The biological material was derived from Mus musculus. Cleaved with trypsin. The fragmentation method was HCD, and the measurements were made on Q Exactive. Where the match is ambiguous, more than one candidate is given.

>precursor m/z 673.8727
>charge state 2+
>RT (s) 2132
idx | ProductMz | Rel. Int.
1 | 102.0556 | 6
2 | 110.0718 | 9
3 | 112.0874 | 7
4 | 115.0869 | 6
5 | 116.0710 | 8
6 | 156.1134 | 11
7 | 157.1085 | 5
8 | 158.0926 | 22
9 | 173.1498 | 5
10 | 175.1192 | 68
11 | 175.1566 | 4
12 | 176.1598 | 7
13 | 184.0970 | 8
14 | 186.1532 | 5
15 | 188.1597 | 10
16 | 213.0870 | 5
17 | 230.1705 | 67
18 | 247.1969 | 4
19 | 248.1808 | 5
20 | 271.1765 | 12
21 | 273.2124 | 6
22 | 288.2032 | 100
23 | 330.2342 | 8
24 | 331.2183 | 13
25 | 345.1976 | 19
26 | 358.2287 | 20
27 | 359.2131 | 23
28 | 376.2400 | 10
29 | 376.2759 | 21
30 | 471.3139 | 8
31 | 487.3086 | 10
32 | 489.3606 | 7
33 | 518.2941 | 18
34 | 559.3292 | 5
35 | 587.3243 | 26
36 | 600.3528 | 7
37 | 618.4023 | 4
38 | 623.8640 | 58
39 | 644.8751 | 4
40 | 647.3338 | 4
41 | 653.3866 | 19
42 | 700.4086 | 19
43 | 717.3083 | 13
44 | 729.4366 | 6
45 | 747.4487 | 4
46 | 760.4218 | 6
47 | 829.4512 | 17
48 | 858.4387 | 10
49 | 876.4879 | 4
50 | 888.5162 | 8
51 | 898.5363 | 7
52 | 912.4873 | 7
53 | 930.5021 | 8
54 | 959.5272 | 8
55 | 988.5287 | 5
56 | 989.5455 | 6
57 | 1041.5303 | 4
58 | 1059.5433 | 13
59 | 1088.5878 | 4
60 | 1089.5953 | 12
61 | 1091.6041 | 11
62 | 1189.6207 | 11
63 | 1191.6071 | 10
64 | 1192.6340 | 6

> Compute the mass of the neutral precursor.
Take the m/z, subtract 1.00728, multiply what remains by 2, and you get 1345.731 Da.

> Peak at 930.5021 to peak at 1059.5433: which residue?
The difference is 129.0412, which corresponds to glutamate (E), residue mass 129.0426.

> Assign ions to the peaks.
- 175.1192: y1
- 288.2032: y2
- 518.2941: y4
- 647.3338: y5
- 760.4218: y6
- 988.5287: y7
- 359.2131: b1
- 587.3243: b2
- 700.4086: b3
- 829.4512: b4
- 930.5021: b5
- 1059.5433: b6
- 157.1085: y1-H2O
- 158.0926: y1-NH3
- 271.1765: y2-NH3
- 912.4873: b5-H2O
- 1041.5303: b6-H2O
- 331.2183: a1
- 559.3292: a2
- 102.0556: E immonium
- 112.0874: R-NH3 immonium
- 230.1705: cleaved tag

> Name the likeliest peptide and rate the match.
(+229.16)-EK(+100.02)IETELR, probability 0.90

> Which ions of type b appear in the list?
b1, b2, b3, b4, b5 and b6.

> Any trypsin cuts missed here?
Zero missed sites.

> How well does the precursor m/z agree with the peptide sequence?
We calculate m/z 673.8719, so the error is +1.2 ppm.